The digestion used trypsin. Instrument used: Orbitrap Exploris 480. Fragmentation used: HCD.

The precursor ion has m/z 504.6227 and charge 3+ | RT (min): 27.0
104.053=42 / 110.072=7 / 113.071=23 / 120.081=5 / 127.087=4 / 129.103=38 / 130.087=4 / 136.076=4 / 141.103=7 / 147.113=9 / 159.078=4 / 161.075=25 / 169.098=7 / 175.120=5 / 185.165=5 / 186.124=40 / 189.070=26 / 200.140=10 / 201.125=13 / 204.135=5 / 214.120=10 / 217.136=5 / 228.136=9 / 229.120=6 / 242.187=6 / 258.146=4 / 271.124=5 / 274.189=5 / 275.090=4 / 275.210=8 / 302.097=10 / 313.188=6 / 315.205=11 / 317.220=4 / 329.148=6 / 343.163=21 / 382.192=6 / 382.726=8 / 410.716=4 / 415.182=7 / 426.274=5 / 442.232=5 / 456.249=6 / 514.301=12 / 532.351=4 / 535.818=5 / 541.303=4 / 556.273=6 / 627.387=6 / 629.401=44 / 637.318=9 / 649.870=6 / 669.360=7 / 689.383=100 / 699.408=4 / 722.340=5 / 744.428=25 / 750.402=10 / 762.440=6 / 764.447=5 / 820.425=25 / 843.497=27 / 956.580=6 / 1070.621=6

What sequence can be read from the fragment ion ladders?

For precursor m/z 504.6227 and charge 3+: neutral mass 1510.846 Da.

In the y series, reading runs from the C-terminus and begins at water plus a proton (19.018):
y1 147.113: +128.095 = K
y2 204.135: +57.022 = G
y3 317.220: +113.085 = L/I
y5 532.351: +215.131 = possibly K + S (order not shown)
y6 629.401: +97.050 = P
y7 744.428: +115.027 = D
y8 843.497: +99.069 = V
y9 956.580: +113.083 = L/I
y10 1070.621: +114.041 = N
The gap from the last y ion to the whole peptide (MH+) is 441.23, which corresponds to a gap that this step does not resolve

b series (read from the N-terminus; start 1.007, a proton):
b2 214.120: +213.113 = possibly G + R, or N + V (order not shown)
b3 329.148: +115.028 = D
b4 442.232: +113.084 = L/I
b5 556.273: +114.041 = N
b6 669.360: +113.087 = L/I

What the steps support is [213.113]DLNLVDP[215.131]LGK; they leave the rest open. Read L as L or I.

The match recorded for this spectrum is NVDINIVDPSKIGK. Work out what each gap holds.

213.113: NV, 213.111 by calculation
215.131: SK, 215.127 by calculation
The peptide's calculated mass is 1510.836 Da.

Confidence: high
Fragment ions:
mz,ion
147.113,y1
204.135,y2
317.220,y3
532.351,y5
629.401,y6
315.205,y6^2
744.428,y7
843.497,y8
956.580,y9
1070.621,y10
535.818,y10^2
649.870,y12^2
699.408,y13^2
214.120,b2
329.148,b3
442.232,b4
556.273,b5
669.360,b6
129.103,y1-H2O
130.087,y1-NH3
186.124,a2
313.188,internal PSK
343.163,internal DIN
426.274,internal PSKI
456.249,internal DINI